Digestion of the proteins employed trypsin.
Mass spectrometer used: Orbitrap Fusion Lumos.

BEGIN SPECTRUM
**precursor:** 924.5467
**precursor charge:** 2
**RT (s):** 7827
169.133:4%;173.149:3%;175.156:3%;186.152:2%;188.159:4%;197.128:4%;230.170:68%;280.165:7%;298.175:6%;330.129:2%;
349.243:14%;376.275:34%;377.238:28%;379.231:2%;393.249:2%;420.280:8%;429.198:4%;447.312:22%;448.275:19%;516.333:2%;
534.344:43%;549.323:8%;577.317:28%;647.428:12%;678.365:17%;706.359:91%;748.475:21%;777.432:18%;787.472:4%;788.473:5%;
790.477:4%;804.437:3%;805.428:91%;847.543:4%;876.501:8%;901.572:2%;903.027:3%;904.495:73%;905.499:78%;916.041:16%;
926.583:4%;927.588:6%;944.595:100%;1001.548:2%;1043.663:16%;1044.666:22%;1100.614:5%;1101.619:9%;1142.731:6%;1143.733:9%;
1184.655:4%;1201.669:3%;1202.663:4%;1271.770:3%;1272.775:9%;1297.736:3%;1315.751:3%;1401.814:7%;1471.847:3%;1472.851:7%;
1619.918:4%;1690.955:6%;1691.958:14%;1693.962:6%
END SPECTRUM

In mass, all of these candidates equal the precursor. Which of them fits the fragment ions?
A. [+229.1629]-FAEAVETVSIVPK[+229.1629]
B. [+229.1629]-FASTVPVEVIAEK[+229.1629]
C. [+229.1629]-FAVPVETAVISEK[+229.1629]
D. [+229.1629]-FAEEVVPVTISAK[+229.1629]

D - [+229.1629]-FAEEVVPVTISAK[+229.1629].

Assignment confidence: 0.99
Fragment assignments: 376.275 -> y1 | 447.312 -> y2 | 534.344 -> y3 | 647.428 -> y4 | 748.475 -> y5 | 847.543 -> y6 | 944.595 -> y7 | 1043.663 -> y8 | 1142.731 -> y9 | 1271.770 -> y10 | 1471.847 -> y12 | 377.238 -> b1 | 448.275 -> b2 | 577.317 -> b3 | 706.359 -> b4 | 805.428 -> b5 | 904.495 -> b6 | 1001.548 -> b7 | 1100.614 -> b8 | 1201.669 -> b9 | 516.333 -> y3-18 | 926.583 -> y7-18 | 349.243 -> a1 | 420.280 -> a2 | 549.323 -> a3 | 678.365 -> a4 | 777.432 -> a5 | 876.501 -> a6 | 169.133 -> internal VP-28 | 197.128 -> internal VP | 280.165 -> internal PVT-18 | 298.175 -> internal PVT | 330.129 -> internal AEE | 429.198 -> internal AEEV | 230.170 -> whole tag | 905.499 -> b6+i | 1202.663 -> b9+i